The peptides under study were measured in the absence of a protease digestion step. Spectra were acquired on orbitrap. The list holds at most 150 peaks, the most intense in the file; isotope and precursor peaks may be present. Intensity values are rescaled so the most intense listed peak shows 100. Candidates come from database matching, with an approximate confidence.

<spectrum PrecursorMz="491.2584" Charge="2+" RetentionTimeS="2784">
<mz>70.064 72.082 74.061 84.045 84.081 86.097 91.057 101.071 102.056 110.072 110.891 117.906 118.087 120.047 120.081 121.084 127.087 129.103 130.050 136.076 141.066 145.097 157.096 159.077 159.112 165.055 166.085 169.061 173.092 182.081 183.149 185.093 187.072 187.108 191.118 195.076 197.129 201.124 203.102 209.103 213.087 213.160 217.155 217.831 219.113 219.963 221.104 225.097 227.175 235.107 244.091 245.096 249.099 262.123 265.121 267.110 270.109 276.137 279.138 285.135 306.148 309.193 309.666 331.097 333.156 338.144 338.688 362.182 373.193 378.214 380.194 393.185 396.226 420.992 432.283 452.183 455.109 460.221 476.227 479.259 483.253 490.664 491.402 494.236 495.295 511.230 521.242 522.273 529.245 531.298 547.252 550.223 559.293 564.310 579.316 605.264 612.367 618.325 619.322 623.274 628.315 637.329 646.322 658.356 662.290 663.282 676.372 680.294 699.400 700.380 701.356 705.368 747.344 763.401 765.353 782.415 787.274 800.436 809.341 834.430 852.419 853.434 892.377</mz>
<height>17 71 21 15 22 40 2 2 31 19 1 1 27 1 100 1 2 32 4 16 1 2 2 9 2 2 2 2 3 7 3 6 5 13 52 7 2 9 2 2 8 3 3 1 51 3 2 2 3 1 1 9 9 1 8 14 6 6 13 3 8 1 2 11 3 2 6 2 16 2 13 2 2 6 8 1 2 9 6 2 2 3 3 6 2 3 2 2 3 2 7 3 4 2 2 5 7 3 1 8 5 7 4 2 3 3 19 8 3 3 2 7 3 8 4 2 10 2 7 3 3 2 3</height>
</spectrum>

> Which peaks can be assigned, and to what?
118.087: y1
217.155: y2
432.283: y4
579.316: y5
676.372: y6
338.688: y6²⁺
763.401: y7
834.430: y8
219.113: b2
306.148: b3
550.223: b5
765.353: b7
612.367: y6-CH4SO
658.356: y6-H2O
699.400: y7-CH4SO
373.193: y7-H2O²⁺
747.344: b7-H2O
191.118: a2
141.066: internal AS-H2O
157.096: internal SP-CO
159.077: internal AS
159.112: internal SV-CO
185.093: internal SP
187.108: internal SV
245.096: internal PM(+15.99)
276.137: internal M(+15.99)K
460.221: internal SPM(+15.99)K
559.293: internal PM(+15.99)KSV
70.064: imm(P)
72.082: imm(V)
84.081: imm(K-NH3)
120.081: imm(F)
121.084: imm(F) 13C

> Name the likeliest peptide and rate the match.
FASPM(+15.99)KSVV
Estimated confidence: 99%

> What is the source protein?
Sister chromatid cohesion protein PDS5 homolog A (PDS5A, Q29RF7), residues 791 to 799.

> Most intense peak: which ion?
The peak at m/z 120.081 comes from imm(F), that is, the immonium ion of phenylalanine.

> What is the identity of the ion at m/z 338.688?
At m/z 338.688 the ion is y6²⁺, which denotes the last 6 residues (PMKSVV), charge 2+.

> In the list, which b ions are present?
b2, b3, b5 and b7.